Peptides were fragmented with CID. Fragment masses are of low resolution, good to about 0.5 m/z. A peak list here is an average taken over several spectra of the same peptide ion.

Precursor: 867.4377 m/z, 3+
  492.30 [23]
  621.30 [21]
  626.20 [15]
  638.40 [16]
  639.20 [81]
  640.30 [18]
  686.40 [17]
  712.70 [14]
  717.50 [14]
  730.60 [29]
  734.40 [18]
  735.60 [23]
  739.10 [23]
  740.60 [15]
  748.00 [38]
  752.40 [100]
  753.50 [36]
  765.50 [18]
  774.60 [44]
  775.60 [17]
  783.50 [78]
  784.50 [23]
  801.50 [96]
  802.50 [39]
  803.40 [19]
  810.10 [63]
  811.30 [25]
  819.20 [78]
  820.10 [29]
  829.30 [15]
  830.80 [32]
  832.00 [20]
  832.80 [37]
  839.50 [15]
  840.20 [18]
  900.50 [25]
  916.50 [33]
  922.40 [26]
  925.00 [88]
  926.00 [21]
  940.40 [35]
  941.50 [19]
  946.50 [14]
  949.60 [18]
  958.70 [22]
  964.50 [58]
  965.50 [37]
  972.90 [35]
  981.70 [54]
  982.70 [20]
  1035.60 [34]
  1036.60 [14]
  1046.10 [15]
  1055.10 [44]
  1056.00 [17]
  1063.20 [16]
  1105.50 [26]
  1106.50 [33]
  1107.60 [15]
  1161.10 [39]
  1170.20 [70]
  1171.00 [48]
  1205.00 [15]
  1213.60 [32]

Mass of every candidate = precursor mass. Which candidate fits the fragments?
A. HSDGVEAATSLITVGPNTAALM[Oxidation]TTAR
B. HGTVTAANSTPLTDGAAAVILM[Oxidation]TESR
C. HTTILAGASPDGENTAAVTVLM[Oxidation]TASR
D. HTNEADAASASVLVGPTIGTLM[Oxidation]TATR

B fits best. The number of matched b and y ions is 2 for A, 21 for B, 7 for C and 7 for D.

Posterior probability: 0.99
Peak labels: y6 or b8 at 752.40 | y18^2+ or b20^2+ at 925.00 | y5 at 639.20 | b18^2+ at 819.20 | b17^2+ at 783.50 | b24^2+ at 1170.20 | y8 at 964.50 | b21^2+ at 981.70 | b22^2+ at 1055.10 | b16^2+ at 748.00 | y8 M+1 at 965.50 | b10 at 940.40 | y9 at 1035.60 | y10 at 1106.50 | b25^2+ at 1213.60 | y16^2+ at 830.80 | b23^2+ at 1105.50 | b10-18 at 922.40 | y4 at 492.30 | b10 M+1 at 941.50 | b8-18 or y6-18 at 734.40 | y5 M+1 at 640.30 | b7 at 638.40 | b9 at 839.50 | y10 M+1 at 1107.60 | b13^2+ at 626.20 | b22-18^2+ at 1046.10 | y9 M+1 at 1036.60 | b15^2+ at 712.70 | y8-18 at 946.50